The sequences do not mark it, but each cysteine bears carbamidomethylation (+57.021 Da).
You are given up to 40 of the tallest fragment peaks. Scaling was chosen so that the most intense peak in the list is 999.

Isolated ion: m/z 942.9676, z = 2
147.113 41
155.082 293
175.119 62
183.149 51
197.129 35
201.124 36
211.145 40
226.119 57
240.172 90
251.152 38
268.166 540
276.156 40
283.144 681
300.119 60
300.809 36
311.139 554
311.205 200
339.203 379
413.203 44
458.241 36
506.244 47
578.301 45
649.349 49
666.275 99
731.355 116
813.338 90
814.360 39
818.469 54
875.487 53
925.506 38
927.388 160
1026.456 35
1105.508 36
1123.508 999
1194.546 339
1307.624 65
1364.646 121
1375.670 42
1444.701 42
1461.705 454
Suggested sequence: FYLPGLAPVNFCTEEK 0.99
Mods: only the fixed ones
Elemental formula: C88H129N19O25S
Monoisotopic mass: 1883.9128 Da
Error: +4.2 ppm
Share of listed intensity explained: 85%
Bonds covered: 13 of 15
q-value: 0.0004
Precursor neutral mass: 1883.921 Da
Cleavage: one end was not made by the enzyme
Residues whose order the peaks leave open: F1-Y2, T13-E14
Fragment matches: 1123.508 is y9, 283.144 is a2, 311.139 is b2, 268.166 is int(LPG), 1461.705 is y13, 339.203 is int(PGLA), 1194.546 is y10, 155.082 is int(PG), 927.388 is y7, 1364.646 is y12, 731.355 is y13 2+, 666.275 is y5, 813.338 is y6, 1307.624 is y11, 183.149 is int(LP-CO), 506.244 is y4, 578.301 is b5, 147.113 is y1, 276.156 is y2, 211.145 is int(LP), 458.241 is int(PVNF), 1105.508 is y9-H2O, 1026.456 is y8, 197.129 is int(PV)

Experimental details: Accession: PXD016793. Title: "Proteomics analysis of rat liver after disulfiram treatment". Sample from Rattus norvegicus. Sample conditions: strain: Sprague-Dawley; material: liver; treatment: none (standard diet alone); dose: 0 mg/kg body weight; medium: standard diet; time: 12 weeks. The protease used was trypsin. Fragment spectra were generated by HCD and measured on Q Exactive.